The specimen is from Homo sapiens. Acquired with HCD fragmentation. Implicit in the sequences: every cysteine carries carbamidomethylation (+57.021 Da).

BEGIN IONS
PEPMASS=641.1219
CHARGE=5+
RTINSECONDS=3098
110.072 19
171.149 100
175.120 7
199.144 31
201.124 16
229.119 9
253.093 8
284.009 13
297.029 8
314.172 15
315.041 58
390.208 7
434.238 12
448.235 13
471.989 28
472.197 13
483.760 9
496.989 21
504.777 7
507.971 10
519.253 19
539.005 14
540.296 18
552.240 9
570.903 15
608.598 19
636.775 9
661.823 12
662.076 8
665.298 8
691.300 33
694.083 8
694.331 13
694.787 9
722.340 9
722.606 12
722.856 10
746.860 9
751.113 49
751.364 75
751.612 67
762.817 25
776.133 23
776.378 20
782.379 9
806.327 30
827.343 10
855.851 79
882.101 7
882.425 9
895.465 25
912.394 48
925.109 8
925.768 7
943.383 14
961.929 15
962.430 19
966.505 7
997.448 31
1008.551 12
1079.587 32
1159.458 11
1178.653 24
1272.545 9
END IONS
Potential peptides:
  [Acetyl]-KIKNWRNLIAVLGEHDLSEHDGDEQSR (0.90)
Modified residues: acetylation on the N-terminus
Formula: C137H217N43O46
Precursor mass error: -7.2 ppm
Backbone bonds with an ion: 14 of 26
Species: Homo sapiens
Peak identities:
175.120: y1
390.208: y3
519.253: y4
691.300: y6
806.327: y7
943.383: y8
472.197: y8++
1159.458: y10
1272.545: y11
636.775: y11++
762.817: y13++
827.343: y14++
855.851: y15++
570.903: y15+++
912.394: y16++
608.598: y16+++
961.929: y17++
997.448: y18++
665.298: y18+++
110.072: imm(H)
962.430: y17++ 13C